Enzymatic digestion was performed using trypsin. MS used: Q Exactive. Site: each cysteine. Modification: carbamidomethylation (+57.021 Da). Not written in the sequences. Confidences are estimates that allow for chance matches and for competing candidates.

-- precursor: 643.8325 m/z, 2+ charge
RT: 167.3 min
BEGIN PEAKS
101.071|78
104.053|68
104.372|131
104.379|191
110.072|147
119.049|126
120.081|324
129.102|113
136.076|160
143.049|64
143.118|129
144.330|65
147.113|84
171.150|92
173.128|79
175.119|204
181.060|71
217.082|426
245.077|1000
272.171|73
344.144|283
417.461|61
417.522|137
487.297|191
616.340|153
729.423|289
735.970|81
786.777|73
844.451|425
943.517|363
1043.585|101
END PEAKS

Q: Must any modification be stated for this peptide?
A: No reportable modification.

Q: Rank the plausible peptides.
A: DEVVDLEAAGIR, probability 99%

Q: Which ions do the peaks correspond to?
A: 175.119 y(1); 217.082 a(2); 245.077 b(2); 344.144 b(3); 487.297 y(5); 616.340 y(6); 729.423 y(7); 844.451 y(8); 943.517 y(9)

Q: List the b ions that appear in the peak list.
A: b2 and b3.